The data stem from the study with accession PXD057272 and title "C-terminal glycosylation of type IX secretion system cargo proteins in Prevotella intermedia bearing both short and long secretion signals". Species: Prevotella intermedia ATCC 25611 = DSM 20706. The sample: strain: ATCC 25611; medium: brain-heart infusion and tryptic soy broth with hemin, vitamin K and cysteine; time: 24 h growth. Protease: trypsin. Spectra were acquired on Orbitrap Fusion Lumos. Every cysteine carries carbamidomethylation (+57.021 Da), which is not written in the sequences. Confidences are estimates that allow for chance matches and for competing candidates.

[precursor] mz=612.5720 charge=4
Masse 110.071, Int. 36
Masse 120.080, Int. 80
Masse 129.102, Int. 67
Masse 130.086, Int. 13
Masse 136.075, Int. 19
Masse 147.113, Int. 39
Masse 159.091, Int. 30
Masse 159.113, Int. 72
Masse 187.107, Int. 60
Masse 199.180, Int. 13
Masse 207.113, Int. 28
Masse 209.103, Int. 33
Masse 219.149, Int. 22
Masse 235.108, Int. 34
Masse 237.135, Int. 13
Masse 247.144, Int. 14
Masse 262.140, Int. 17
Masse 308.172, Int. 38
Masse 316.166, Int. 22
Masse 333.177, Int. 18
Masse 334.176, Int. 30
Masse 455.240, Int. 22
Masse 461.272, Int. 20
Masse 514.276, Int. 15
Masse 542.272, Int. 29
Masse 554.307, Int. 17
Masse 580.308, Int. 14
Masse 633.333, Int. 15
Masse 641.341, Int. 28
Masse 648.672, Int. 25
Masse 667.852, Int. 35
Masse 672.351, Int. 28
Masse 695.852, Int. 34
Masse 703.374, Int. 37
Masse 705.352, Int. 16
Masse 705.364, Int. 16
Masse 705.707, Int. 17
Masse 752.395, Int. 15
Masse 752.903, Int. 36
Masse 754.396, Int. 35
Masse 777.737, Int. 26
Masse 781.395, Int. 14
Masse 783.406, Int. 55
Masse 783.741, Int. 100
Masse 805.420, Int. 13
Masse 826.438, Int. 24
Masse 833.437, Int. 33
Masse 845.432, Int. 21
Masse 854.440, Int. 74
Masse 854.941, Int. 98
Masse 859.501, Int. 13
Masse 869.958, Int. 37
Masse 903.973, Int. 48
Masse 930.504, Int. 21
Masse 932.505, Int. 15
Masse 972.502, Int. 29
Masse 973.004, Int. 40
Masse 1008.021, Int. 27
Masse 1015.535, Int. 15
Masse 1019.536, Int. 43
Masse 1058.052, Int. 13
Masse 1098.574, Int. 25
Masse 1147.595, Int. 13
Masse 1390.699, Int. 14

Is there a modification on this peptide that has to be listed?
Nope.

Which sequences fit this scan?
#1 VSFVAHVGFLGWQSVKEDKADK, probability 99%

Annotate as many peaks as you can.
mz,ion
147.11,y1
262.14,y2
333.18,y3
461.27,y4
833.44,y7
932.51,y8
1019.54,y9
1147.60,y10
1390.70,y12
695.85,y12^2
752.40,y13^2
854.44,y15^2
903.97,y16^2
972.50,y17^2
648.67,y17^3
1008.02,y18^2
672.35,y18^3
754.40,y20^3
783.41,y21^3
187.11,b2
334.18,b3
641.34,b6
1058.05,b19^2
705.71,b19^3
129.10,y1-18
130.09,y1-17
845.43,y15-18^2
316.17,b3-18
159.11,a2
207.11,int SF-28
209.10,int AH
219.15,int FV-28
235.11,int SF
237.14,int HV
247.14,int FV
308.17,int VAH
455.24,int FVAH
110.07,immonium H
120.08,immonium F
159.09,immonium W
783.74,y21^3 13C
854.94,y15^2 13C
973.00,y17^2 13C

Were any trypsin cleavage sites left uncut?
Yes, 2; the enzyme did not cut after K16 and K19.

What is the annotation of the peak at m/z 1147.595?
The ion at m/z 1147.595 is y10, corresponding to the last 10 residues (QSVKEDKADK), charge 1+.

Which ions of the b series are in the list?
b2, b3, b6 and b19.

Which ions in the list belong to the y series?
y1, y2, y3, y4, y7, y8, y9, y10, y12, y13, y15, y16, y17, y18, y20 and y21.